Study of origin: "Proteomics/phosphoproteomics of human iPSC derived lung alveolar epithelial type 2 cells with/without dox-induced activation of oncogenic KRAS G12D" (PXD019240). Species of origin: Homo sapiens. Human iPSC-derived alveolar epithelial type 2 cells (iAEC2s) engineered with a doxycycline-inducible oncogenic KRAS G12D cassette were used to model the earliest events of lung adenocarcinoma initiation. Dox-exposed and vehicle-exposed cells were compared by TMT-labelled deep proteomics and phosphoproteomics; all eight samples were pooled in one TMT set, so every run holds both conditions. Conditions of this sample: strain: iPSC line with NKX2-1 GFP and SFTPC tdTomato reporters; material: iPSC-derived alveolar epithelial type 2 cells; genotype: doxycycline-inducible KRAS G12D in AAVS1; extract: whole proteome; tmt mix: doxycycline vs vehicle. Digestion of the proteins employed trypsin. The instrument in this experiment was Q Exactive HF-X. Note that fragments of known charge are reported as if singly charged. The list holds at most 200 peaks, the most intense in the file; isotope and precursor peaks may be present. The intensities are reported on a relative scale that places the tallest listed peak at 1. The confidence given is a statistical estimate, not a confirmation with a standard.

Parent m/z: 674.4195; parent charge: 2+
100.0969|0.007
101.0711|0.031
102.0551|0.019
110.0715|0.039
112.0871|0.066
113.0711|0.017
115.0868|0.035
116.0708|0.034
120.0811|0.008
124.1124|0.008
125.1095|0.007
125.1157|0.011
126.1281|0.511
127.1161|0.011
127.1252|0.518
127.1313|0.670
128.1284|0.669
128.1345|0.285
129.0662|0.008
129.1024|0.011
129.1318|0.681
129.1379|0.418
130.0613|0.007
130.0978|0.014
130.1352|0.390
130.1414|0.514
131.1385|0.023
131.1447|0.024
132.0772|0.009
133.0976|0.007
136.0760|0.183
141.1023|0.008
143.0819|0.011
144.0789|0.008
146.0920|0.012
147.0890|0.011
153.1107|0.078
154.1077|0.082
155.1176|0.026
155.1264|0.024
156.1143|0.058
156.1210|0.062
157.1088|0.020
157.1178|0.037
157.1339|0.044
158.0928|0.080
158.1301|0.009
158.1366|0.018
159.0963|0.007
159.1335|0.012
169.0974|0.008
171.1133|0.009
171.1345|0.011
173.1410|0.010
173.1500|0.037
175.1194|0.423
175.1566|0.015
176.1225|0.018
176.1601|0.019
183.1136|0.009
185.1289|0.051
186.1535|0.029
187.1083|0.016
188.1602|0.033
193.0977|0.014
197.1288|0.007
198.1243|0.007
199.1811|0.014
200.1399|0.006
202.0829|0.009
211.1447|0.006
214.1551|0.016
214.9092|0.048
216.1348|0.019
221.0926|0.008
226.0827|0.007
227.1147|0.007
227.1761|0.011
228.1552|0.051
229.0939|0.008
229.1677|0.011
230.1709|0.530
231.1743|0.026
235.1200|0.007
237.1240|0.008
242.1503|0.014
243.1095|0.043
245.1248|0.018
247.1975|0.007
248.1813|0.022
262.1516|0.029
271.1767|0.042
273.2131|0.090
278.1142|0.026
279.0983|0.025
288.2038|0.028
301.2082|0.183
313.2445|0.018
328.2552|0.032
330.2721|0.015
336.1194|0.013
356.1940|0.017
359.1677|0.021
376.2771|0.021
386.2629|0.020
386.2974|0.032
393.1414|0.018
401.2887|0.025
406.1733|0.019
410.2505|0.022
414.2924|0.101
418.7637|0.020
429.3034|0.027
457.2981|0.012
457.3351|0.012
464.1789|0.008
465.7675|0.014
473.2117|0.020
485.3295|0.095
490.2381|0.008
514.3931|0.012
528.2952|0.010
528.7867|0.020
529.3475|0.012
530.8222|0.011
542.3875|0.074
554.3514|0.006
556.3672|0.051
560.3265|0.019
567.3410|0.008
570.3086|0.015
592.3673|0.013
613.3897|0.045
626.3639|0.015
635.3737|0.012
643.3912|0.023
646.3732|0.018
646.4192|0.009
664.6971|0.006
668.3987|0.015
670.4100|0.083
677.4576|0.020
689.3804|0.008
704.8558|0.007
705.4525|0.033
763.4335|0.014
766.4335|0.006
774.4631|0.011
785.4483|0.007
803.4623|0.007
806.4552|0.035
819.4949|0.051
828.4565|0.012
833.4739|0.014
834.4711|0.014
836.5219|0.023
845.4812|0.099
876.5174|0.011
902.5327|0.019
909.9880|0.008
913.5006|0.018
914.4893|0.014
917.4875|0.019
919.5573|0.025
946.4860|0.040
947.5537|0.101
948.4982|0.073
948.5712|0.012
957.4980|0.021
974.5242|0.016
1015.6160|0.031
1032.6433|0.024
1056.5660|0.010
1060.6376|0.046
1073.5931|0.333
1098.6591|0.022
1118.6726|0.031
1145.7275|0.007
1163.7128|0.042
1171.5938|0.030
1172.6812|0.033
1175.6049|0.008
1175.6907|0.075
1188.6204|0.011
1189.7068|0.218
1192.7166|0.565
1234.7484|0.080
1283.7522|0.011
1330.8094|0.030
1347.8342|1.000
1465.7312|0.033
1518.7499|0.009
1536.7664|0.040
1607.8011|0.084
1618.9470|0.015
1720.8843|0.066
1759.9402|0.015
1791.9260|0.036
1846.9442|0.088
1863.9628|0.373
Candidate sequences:
  LAK(tmt)YNQLLR, secure
Chemical formula: C59[13C]4H107N16[15N]O15
Theoretical neutral mass: 1346.8237 Da
Precursor mass error: +0.5 ppm
Explained intensity: 61%
Backbone bonds with an ion: 8 of 8
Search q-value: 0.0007
Protein match: Alpha-enolase (ENO1, P06733)
Protein's organism: Homo sapiens
Order not fixed by the main ion series: none
Fragment ions:
101.0711 Imm-Q
112.0871 Imm-R-NH3
126.1281 reporter
127.1252 reporter
127.1313 reporter
128.1284 reporter
128.1345 reporter
129.1318 reporter
129.1379 reporter
130.1352 reporter
130.1414 reporter
131.1385 reporter
131.1447 reporter
136.0760 Imm-Y
157.1088 y1-H2O+
157.1339 a2+
158.0928 y1-NH3+
159.0963 y1-NH3+ 13C
175.1194 y1+
176.1225 y1+ 13C
185.1289 b2+
230.1709 whole tag
231.1743 whole tag 13C
271.1767 y2-NH3+
288.2038 y2+
401.2887 y3+
410.2505 b5++
465.7675 b6-NH3++
514.3931 a3+
529.3475 y4+
530.8222 b7++
542.3875 b3+
626.3639 y5-NH3+
643.3912 y5+
677.4576 a4+
705.4525 b4+
806.4552 y6+
819.4949 b5+
919.5573 a6+
947.5537 b6+
1032.6433 a7+
1060.6376 b7+
1163.7128 y7+
1234.7484 y8+
1347.8342 prec+